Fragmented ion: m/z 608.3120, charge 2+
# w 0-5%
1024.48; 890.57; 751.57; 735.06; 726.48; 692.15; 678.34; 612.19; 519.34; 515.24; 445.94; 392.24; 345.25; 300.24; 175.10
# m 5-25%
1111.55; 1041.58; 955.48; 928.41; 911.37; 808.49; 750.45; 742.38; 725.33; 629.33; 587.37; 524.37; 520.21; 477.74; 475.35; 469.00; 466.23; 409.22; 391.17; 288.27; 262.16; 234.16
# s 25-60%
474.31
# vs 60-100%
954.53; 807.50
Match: NFFGYLAEVR - 99%
Theoretical neutral mass: 1214.6084 Da
Matched intensity: 78%
Cleavages seen: 6 of 9
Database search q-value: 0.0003
Precursor neutral mass: 1214.609 Da
Stretches of unproven order: N1-F2, A7-V9
Fragment assignments:
175.10	y1
234.16	a2
262.16	b2
391.17	b3-H2O
409.22	b3
466.23	b4
474.31	y4
475.35	y4+i
477.74	y8^2
587.37	y5
612.19	b5-NH3
629.33	b5
725.33	b6-NH3
726.48	b6-NH3+i
742.38	b6
750.45	y6
751.57	y6+i
807.50	y7
808.49	y7+i
954.53	y8
955.48	y8+i
1024.48	b9-NH3
1041.58	b9

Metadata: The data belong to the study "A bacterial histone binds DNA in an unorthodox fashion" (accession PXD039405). Conditions of this sample: organism: Bdellovibrio bacteriovorus; material: cells; extract: sucrose gradient top fraction (soluble cytosolic proteins); method: LTQ Orbitrap Velos, CID, 120 min stepped gradient. The protease here was trypsin. Fragmentation method: CID. Fragment tolerance: 0.5 m/z.